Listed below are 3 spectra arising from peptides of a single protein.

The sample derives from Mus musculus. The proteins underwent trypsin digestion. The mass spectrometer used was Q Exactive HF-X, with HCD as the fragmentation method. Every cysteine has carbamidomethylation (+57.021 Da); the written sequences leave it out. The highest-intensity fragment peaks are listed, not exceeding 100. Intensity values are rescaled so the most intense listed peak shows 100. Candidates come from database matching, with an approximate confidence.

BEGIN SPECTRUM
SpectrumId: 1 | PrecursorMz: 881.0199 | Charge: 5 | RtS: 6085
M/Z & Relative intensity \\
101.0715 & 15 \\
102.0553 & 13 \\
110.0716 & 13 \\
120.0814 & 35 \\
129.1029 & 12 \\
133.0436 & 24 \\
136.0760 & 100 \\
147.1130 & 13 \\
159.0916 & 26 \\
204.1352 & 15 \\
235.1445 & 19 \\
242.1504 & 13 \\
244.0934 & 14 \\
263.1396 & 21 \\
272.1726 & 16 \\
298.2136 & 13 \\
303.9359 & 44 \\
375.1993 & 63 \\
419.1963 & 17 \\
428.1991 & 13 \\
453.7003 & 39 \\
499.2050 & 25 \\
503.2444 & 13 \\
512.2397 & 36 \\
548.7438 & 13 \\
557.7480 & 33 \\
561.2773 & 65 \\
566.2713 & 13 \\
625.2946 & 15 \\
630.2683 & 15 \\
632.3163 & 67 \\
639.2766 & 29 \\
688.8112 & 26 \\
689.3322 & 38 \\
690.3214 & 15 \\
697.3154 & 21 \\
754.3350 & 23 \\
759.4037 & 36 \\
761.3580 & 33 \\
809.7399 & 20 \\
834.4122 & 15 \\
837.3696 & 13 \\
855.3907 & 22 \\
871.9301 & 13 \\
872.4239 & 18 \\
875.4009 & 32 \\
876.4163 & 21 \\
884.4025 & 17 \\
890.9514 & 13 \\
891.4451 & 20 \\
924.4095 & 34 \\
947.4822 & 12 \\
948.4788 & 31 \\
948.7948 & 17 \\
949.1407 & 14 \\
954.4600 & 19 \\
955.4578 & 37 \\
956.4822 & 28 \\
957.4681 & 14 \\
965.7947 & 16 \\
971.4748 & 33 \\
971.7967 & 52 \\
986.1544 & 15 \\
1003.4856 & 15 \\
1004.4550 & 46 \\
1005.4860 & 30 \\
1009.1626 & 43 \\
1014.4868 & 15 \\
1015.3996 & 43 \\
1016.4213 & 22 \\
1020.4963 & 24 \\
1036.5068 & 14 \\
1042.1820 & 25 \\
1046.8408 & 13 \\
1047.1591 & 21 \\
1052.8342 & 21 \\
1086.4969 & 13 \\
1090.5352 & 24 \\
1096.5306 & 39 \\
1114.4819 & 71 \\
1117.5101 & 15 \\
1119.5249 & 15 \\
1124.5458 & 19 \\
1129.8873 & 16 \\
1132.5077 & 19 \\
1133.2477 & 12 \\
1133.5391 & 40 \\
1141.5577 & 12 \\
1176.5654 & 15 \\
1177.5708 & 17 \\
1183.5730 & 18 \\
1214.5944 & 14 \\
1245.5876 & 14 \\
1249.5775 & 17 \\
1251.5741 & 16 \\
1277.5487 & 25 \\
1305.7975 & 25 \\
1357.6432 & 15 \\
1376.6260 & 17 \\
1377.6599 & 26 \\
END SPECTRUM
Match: RFDFMGTCVYVLAQTCGNRPGLHQFTVLQENEAWGNGK
Posterior probability: 0.99
Peak assignments:
101.07 → imm Q
102.06 → imm E
110.07 → imm H
120.08 → imm F
129.10 → y1-H2O
133.04 → imm C(cam)
136.08 → imm Y
147.11 → y1
159.09 → imm W
204.14 → y2
235.14 → int. VY-CO
242.15 → int. LQ
244.09 → int. EN
263.14 → int. VY
375.20 → y4
419.20 → b3
428.20 → b7++
499.21 → b8-H2O++
548.74 → b9-H2O++
557.75 → b9++
561.28 → y5
566.27 → b4
630.27 → b10-H2O++
632.32 → y6
639.28 → b10++
688.81 → b11++
697.32 → b5
754.34 → b6
761.36 → y7
837.37 → b7-H2O
855.39 → b7
875.40 → y8
971.47 → y26+++
1004.46 → y9
1005.49 → y18-H2O++
1009.16 → y27+++
1014.49 → y18++
1015.40 → b8
1042.18 → y28+++
1052.83 → b27+++
1090.54 → b28+++
1096.53 → y29+++
1114.48 → b9
1132.51 → y10
1245.59 → y11
1277.55 → b10
1376.63 → b11

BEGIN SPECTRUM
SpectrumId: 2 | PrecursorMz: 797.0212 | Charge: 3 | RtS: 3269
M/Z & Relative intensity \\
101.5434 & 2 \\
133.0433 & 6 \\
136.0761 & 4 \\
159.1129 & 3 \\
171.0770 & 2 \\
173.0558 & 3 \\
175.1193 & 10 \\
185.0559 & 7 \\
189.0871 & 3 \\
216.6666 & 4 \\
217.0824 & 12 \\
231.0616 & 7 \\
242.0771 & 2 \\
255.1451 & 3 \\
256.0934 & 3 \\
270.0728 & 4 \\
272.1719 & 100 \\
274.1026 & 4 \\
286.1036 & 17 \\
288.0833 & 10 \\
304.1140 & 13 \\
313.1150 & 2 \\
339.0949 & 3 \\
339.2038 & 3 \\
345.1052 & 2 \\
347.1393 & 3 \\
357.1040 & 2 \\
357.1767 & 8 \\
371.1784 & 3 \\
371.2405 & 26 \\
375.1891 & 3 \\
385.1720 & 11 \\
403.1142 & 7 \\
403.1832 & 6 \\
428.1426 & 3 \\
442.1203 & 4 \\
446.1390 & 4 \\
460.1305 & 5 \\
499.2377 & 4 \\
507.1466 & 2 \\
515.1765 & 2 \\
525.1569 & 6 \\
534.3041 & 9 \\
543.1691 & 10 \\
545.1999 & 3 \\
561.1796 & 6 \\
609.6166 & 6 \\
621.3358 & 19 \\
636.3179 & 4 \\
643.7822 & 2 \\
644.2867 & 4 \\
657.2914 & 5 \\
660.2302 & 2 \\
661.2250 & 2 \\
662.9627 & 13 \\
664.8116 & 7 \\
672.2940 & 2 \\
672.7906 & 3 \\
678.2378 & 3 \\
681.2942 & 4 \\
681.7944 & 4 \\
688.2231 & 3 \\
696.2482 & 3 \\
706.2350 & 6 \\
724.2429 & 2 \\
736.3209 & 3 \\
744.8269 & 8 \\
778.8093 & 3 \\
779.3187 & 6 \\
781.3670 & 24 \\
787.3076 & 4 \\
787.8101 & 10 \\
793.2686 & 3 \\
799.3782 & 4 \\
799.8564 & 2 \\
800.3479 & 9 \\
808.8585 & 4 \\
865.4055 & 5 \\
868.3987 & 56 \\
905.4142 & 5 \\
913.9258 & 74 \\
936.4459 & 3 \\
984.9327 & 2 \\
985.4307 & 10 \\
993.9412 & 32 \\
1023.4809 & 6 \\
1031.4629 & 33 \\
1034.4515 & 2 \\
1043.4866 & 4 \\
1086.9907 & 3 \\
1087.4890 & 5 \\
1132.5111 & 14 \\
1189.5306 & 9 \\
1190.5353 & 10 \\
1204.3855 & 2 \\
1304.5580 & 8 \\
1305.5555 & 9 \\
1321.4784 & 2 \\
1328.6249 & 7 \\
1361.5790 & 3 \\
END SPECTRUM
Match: TDSVCPLQCPAHSHYSICTR
Posterior probability: 0.99
Peak assignments:
133.04 → imm C(cam)
136.08 → imm Y
175.12 → y1
189.09 → a2
217.08 → b2
286.10 → b3-H2O
304.11 → b3
339.20 → int. PLQ
347.14 → int. SVC
371.18 → int. CPL
375.19 → a4
385.17 → b4-H2O
403.18 → b4
499.24 → int. CPLQ
545.20 → b5-H2O
636.32 → y5
664.81 → y11++
736.32 → y12-NH3++
744.83 → y12++
781.37 → y6-H2O
799.38 → y6
799.86 → y13-H2O++
800.35 → y13-NH3++
808.86 → y13++
865.41 → y14++
905.41 → y15-NH3++
913.93 → y15++
936.45 → y7
984.93 → y16-H2O++
985.43 → y16-NH3++
993.94 → y16++
1023.48 → y8
1043.49 → y17++
1086.99 → y18++
1087.49 → y18++ iso1
1328.62 → y11

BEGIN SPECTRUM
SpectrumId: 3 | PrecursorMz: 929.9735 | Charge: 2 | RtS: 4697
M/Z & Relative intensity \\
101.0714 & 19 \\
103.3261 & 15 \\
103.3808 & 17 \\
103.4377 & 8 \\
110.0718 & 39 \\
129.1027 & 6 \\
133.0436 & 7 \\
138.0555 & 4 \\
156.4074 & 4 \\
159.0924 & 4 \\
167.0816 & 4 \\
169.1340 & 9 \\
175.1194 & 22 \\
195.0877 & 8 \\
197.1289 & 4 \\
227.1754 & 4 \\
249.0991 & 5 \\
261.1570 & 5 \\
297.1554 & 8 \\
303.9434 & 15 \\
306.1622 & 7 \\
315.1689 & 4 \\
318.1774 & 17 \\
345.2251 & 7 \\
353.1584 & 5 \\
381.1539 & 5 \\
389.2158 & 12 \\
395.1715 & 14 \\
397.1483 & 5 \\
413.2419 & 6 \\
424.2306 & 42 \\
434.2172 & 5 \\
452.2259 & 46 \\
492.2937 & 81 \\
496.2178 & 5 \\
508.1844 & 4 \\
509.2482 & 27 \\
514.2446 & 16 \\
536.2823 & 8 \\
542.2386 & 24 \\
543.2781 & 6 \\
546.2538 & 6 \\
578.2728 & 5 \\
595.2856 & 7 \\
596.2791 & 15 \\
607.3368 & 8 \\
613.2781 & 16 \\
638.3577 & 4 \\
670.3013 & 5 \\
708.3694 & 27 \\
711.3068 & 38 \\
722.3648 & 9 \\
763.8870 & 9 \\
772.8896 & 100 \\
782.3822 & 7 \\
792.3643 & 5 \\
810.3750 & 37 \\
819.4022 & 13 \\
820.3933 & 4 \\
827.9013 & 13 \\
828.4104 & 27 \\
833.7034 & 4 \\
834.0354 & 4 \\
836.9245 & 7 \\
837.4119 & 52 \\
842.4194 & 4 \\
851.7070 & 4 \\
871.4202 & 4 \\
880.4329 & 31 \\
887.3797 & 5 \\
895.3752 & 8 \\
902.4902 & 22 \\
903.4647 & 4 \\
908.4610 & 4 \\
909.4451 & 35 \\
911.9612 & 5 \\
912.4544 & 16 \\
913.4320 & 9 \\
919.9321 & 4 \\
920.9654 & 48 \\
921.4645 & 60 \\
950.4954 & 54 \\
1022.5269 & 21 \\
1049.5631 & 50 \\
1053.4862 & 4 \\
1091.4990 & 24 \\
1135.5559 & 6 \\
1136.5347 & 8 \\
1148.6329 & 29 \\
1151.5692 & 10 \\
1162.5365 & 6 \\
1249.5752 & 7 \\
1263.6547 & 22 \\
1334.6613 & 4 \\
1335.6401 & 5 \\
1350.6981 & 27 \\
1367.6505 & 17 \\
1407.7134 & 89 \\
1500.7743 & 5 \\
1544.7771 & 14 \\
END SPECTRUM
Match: VSQHGSDVVIETDFGLR
Posterior probability: 0.99
Peak assignments:
101.07 → imm Q
110.07 → imm H
175.12 → y1
195.09 → int. HG
297.16 → b3-H2O
315.17 → b3
345.23 → y3
353.16 → int. SQH
397.15 → int. HGSD
424.23 → a4
434.22 → b4-H2O
452.23 → b4
492.29 → y4
509.25 → b5
578.27 → b6-H2O
596.28 → b6
708.37 → y6
711.31 → b7
763.89 → y14-H2O++
772.89 → y14++
782.38 → a8
792.36 → b8-H2O
810.38 → b8
819.40 → y7-H2O
828.41 → y15-NH3++
836.92 → y15++
837.41 → y7
880.43 → y16++
909.45 → b9
920.97 → p-H2O++
921.46 → p-NH3++
950.50 → y8
1022.53 → b10
1049.56 → y9
1148.63 → y10
1151.57 → b11
1263.65 → y11
1350.70 → y12
1367.65 → b13
1407.71 → y13
1544.78 → y14
Probable co-eluting peptide: KPDFCPLQCPAHSHYQLCGDSCPVSCPSLSAPVGCETICR, 5+, precursor 930.41. Ions: y7 895.38, y9 1091.50, y10 1162.54, y11 1249.58

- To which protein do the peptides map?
  Mucin-2 (Fcgbp, E9Q9C6).